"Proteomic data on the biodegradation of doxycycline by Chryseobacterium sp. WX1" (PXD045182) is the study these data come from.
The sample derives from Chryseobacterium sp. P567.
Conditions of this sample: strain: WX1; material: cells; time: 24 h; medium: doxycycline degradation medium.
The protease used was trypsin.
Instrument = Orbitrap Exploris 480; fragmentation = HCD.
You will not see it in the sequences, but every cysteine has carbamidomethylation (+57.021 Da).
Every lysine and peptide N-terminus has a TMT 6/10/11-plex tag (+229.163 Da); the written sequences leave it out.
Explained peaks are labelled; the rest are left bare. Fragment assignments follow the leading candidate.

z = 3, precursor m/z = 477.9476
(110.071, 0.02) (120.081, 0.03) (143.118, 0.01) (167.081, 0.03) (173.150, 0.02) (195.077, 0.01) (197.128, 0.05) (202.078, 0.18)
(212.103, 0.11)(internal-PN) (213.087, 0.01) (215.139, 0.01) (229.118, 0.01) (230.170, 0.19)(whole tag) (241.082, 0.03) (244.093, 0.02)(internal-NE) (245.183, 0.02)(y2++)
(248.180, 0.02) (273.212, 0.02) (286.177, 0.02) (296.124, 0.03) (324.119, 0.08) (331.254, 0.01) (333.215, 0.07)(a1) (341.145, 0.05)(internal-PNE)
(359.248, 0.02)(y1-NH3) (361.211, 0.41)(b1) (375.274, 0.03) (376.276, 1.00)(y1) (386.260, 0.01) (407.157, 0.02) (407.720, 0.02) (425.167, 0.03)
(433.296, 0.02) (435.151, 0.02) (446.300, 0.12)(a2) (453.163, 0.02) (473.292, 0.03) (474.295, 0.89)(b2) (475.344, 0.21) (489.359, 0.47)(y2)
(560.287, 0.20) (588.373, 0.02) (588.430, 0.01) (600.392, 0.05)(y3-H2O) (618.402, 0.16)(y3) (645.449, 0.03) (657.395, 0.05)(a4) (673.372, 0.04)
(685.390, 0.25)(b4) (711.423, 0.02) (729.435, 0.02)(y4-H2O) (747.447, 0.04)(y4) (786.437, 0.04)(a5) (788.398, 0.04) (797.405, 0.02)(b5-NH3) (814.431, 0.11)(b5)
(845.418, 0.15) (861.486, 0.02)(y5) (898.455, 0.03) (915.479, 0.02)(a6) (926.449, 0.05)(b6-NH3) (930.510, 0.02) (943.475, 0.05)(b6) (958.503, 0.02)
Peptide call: MIPNEEIK (firm, 99%)
Modified residues: only the fixed ones; Mass error: +0.1 ppm; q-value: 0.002; Observed mass: 1430.821 Da